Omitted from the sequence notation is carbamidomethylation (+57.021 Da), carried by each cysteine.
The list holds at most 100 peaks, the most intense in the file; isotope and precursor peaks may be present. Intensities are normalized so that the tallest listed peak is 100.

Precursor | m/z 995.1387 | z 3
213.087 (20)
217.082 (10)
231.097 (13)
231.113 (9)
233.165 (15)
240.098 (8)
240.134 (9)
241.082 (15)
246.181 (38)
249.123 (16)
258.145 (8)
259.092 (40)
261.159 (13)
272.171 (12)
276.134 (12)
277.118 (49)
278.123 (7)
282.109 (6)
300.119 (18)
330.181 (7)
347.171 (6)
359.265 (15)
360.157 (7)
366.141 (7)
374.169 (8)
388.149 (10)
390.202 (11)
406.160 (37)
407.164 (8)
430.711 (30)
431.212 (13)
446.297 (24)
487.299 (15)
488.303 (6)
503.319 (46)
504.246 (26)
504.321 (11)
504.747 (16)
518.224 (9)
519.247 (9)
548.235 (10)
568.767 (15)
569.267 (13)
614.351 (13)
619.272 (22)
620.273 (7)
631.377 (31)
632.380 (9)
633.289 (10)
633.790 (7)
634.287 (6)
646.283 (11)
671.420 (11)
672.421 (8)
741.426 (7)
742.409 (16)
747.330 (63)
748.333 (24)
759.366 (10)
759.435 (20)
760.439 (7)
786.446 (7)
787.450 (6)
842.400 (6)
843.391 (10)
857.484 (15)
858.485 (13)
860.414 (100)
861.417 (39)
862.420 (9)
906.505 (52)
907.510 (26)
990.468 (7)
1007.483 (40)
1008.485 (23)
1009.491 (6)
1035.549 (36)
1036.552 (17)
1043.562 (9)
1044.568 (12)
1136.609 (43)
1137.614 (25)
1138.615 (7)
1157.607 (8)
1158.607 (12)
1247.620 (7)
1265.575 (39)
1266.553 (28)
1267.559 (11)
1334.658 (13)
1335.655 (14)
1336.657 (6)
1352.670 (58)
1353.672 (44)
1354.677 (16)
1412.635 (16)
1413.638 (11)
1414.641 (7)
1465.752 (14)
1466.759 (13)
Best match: [Acetyl]-M[Oxidation]TESFAQLFEEFLSETEFQQGSIVK
Certainty: very strong
Also possible: none found
PTMs: acetylation on the N-terminus and oxidation on M1 | Formula: C134H199N29O46S | Mass error: +3.3 ppm | Backbone bonds with an ion: 10 of 24 | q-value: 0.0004 | Protein match: 30S ribosomal protein S1 (rpsA, B6EIY0) | Protein's organism: Aliivibrio salmonicida | Neutral mass: 2982.394 Da
Ions assigned: 240.134 -> int(GSI-H2O); 246.181 -> y2; 258.145 -> int(GSI); 347.171 -> int(FAQ); 359.265 -> y3; 388.149 -> int(FEE-H2O); 390.202 -> int(LFE); 406.160 -> int(FEE); 407.164 -> int(FEE) M+1; 431.212 -> int(LSET); 446.297 -> y4; 503.319 -> y5; 504.321 -> y5 M+1; 519.247 -> int(LFEE); 614.351 -> y6-NH3; 631.377 -> y6; 632.380 -> y6 M+1; 741.426 -> y7-H2O; 742.409 -> y7-NH3; 759.435 -> y7; 760.439 -> y7 M+1; 906.505 -> y8; 907.510 -> y8 M+1; 1035.549 -> y9; 1036.552 -> y9 M+1; 1247.620 -> y11-H2O; 1334.658 -> y12-H2O; 1335.655 -> y12-H2O M+1; 1336.657 -> y12-H2O M+2; 1352.670 -> y12; 1353.672 -> y12 M+1; 1354.677 -> y12 M+2; 1465.752 -> y13; 1466.759 -> y13 M+1

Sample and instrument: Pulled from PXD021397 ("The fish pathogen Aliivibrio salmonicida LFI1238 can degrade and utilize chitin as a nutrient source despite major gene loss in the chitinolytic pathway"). Organism: Aliivibrio salmonicida LFI1238. The digest was prepared with trypsin. Mass spectrometer Q Exactive, fragmentation HCD.